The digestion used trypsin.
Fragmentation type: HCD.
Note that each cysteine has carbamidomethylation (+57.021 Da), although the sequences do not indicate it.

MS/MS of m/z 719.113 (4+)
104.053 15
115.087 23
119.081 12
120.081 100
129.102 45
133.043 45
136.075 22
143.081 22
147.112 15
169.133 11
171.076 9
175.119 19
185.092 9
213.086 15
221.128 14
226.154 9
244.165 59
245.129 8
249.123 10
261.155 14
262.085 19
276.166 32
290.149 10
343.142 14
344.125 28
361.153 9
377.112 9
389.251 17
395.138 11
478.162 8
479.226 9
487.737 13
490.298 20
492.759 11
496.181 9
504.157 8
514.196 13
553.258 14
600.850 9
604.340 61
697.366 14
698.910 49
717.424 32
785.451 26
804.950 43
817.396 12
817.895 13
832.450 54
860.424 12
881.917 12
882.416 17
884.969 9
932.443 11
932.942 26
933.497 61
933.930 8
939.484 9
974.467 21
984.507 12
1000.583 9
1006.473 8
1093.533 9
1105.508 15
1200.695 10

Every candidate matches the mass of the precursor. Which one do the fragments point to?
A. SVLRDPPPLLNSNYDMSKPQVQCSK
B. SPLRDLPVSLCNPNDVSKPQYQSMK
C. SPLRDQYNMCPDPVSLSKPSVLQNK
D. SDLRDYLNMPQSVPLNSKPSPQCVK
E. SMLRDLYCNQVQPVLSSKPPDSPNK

Candidate C: SPLRDQYNMCPDPVSLSKPSVLQNK.

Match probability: 99%
Peaks accounted for: 147.112 = y1, 261.155 = y2, 785.451 = y7, 1000.583 = y9, 1200.695 = y11, 600.850 = y11^2, 698.910 = y13^2, 804.950 = y15^2, 884.969 = y16^2, 185.092 = b2, 697.366 = b6, 860.424 = b7, 974.467 = b8, 487.737 = b8^2, 1105.508 = b9, 553.258 = b9^2, 129.102 = y1-H2O, 479.226 = b8-NH3^2, 504.157 = int(MCPD), 104.053 = immonium M, 133.043 = immonium C(cam), 136.075 = immonium Y